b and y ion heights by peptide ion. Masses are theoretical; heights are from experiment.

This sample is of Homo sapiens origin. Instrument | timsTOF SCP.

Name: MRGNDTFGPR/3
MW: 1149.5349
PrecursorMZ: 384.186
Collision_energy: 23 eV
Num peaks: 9
272.1717 92 y2
288.1489 52 b2
329.1932 100 y3
345.1703 82 b3
459.2133 97 b4
476.2616 59 y4
574.2402 90 b5
577.3093 53 y5
675.2879 52 b6

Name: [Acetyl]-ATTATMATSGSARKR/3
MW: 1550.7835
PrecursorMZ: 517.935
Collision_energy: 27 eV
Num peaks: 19
215.1026 10 b2
303.2139 13 y2
316.1503 13 b3
381.2225 9 y7++
387.1874 7 b4
431.7463 17 y8++
467.2649 50 y9++
488.2351 18 b5
532.7851 47 y10++
583.3090 100 y11++
617.3842 18 y5
618.8275 89 y12++
669.3513 36 y13++
674.4056 16 y6
689.3432 16 b14++
719.8752 3 y14++
761.4377 13 y7
862.4854 16 y8
933.5225 28 y9

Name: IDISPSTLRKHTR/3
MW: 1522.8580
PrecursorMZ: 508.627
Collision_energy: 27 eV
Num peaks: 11
229.1183 98 b2
342.2024 65 b3
405.7565 59 y6++
429.2344 59 b4
456.2803 33 y7++
499.7963 82 y8++
548.3227 91 y9++
591.8387 70 y10++
648.3807 88 y11++
705.8942 100 y12++
714.3668 65 b7

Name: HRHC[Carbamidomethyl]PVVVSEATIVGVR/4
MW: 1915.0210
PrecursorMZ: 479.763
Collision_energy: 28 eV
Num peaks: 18
294.1673 41 b2
331.2088 78 y3
344.6584 25 b5++
394.1927 79 b6++
422.7480 74 y8++
430.2773 94 y4
431.2262 40 b3
443.7269 32 b7++
493.2611 52 b8++
536.7771 66 b9++
543.3613 17 y5
591.2568 100 b4
601.2984 36 b10++
636.8170 31 b11++
644.4090 43 y6
715.4461 61 y7
844.4887 36 y8
886.4465 37 b7

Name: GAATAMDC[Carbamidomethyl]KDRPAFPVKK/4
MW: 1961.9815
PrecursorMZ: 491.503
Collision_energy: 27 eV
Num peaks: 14
275.2078 78 y2
301.1506 88 b4
471.3289 75 y4
471.7978 70 y8++
503.2282 49 b6
529.3113 100 y9++
593.3588 85 y10++
673.3030 71 b13++
673.3741 67 y11++
730.8876 79 y12++
786.4872 51 y7
796.4078 42 y13++
882.4502 49 y15++
942.5883 82 y8

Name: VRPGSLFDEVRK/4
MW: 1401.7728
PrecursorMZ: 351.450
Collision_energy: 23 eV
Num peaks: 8
256.1768 87 b2
397.2138 100 y6++
402.2823 45 y3
410.2510 71 b4
531.3250 48 y4
574.3090 73 y10++
610.3671 51 b6
646.3519 87 y5

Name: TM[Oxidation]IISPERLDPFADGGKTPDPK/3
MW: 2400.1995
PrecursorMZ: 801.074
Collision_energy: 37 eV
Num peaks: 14
244.1656 86 y2
249.0904 59 b2
362.1744 41 b3
472.7471 44 b8++
529.2892 63 b9++
557.2930 59 y5
729.3672 41 y14++
742.4094 63 y7
799.4308 33 y8
920.4654 51 y17++
922.9642 40 b17++
963.9814 100 y18++
1020.5234 68 y19++
1229.6161 79 y12

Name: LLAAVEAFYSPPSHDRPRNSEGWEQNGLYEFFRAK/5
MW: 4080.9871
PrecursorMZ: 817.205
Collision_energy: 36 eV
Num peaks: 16
227.1754 31 b2
261.1634 16 y4++
298.2125 35 b3
334.6976 36 y5++
369.2496 100 b4
468.3181 41 b5
480.7505 94 y7++
521.3195 44 y4
597.3607 24 b6
668.3879 40 y5
668.3978 48 b7
751.3754 38 y12++
797.4304 34 y6
815.4662 40 b8
872.9257 51 y14++
960.4938 19 y7

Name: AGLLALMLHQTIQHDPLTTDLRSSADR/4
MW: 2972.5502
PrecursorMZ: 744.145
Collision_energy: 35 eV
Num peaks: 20
242.1499 45 b3
355.2340 48 b4
402.7198 100 y7++
426.2711 11 b5
448.2150 17 y4
535.2471 9 y5
539.3552 27 b6
561.2809 11 y10++
617.8229 22 y11++
666.3493 88 y12++
670.3956 19 b7
723.8628 61 y13++
783.4797 12 b8
792.3923 21 y14++
821.9403 21 b15++
856.4216 35 y15++
920.5386 19 b9
963.4874 33 y17++
1020.5068 10 y9
1149.6449 9 b11